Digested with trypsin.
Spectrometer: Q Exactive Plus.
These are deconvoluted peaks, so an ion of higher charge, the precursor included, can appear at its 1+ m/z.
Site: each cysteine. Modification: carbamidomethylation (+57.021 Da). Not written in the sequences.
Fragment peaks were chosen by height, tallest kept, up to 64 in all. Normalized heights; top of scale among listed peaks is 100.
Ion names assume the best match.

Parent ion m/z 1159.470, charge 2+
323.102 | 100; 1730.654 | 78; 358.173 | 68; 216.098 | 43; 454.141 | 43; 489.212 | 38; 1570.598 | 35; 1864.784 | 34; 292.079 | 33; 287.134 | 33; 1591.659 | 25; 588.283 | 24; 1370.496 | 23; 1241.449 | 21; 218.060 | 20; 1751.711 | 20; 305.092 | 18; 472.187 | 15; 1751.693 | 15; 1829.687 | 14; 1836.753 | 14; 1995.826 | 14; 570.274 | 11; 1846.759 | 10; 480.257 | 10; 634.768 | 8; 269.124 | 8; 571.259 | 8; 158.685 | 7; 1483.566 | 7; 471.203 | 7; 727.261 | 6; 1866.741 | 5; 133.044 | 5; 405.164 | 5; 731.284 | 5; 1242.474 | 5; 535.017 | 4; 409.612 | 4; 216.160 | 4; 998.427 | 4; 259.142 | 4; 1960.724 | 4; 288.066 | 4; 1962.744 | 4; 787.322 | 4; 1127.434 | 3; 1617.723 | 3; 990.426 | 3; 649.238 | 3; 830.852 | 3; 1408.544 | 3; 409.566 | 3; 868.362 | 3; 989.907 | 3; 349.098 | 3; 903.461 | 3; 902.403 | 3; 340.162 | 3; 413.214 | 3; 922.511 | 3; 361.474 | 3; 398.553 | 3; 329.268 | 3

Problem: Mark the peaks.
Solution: 133.044 immonium C(cam); 216.098 b2; 218.060 internal CG; 259.142 a3; 269.124 b3-H2O; 287.134 b3; 292.079 internal MC; 305.092 y3-H2O; 323.102 y3; 340.162 b4-H2O; 349.098 internal MCG; 358.173 b4; 405.164 internal CLM; 454.141 y4; 471.203 b5-H2O; 472.187 b5-NH3; 489.212 b5; 570.274 b6-H2O; 571.259 b6-NH3; 588.283 b6; 727.261 y6; 731.284 b7-NH3; 989.907 b17-NH3++; 998.427 b17++; 1127.434 y9; 1241.449 y10; 1370.496 y11; 1570.598 y13; 1591.659 b14; 1730.654 y14; 1751.711 b15; 1846.759 b16-H2O; 1864.784 b16; 1995.826 b17

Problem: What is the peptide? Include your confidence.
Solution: NTAAMVCSLENRDECLMCGS (high, 99%)

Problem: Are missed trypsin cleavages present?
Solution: 1, after R12.